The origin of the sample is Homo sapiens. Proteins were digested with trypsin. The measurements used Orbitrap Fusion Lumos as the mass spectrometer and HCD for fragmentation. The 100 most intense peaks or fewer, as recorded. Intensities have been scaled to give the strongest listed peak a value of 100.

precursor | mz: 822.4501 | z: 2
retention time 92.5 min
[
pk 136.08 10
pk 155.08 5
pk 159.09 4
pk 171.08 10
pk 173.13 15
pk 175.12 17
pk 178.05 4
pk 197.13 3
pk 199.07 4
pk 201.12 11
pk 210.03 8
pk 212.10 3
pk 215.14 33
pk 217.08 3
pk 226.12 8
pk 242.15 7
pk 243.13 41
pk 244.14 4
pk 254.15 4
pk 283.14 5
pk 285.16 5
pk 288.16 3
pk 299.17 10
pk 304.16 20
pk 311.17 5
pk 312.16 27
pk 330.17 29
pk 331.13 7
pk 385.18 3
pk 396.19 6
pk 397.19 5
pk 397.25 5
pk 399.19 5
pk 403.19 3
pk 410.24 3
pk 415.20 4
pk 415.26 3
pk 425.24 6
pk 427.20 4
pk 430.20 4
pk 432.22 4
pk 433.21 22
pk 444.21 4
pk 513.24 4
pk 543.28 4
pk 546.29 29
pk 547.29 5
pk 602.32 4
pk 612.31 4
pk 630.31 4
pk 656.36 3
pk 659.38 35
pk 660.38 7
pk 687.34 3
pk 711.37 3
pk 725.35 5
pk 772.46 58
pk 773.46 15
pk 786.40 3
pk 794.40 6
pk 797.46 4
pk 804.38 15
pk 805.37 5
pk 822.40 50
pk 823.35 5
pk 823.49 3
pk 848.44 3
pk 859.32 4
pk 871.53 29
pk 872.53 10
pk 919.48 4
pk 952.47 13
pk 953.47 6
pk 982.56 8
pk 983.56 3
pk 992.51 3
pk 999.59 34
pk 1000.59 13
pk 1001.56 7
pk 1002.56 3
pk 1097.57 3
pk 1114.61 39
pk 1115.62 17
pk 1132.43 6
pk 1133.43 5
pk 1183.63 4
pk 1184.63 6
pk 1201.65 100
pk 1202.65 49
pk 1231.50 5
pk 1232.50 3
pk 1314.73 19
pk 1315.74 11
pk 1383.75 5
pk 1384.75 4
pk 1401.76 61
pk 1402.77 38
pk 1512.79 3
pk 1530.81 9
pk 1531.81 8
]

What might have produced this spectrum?
* IESLSDQVLLLEER - 0.99

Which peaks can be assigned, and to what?
int. SL-CO (173.13) | y1 (175.12) | int. ES-H2O (199.07) | int. SL (201.12) | a2 (215.14) | int. ES (217.08) | b2 (243.13) | b2 M+1 (244.14) | int. SLS (288.16) | y2 (304.16) | b3-H2O (312.16) | b3 (330.17) | int. SDQ (331.13) | int. SLSD (403.19) | y3-H2O (415.20) | b4-H2O (425.24) | int. SDQV (430.20) | y3 (433.21) | int. LSDQ (444.21) | y4 (546.29) | y4 M+1 (547.29) | y5 (659.38) | y5 M+1 (660.38) | y6 (772.46) | y6 M+1 (773.46) | y7 (871.53) | y7 M+1 (872.53) | y8-NH3 (982.56) | y8-NH3 M+1 (983.56) | y8 (999.59) | y8 M+1 (1000.59) | y9 (1114.61) | y9 M+1 (1115.62) | y10-H2O (1183.63) | y10-NH3 (1184.63) | y10 (1201.65) | y10 M+1 (1202.65) | y11 (1314.73) | y11 M+1 (1315.74) | y12-H2O (1383.75) | y12-H2O M+1 (1384.75) | y12 (1401.76) | y12 M+1 (1402.77) | y13-H2O (1512.79) | y13 (1530.81) | y13 M+1 (1531.81)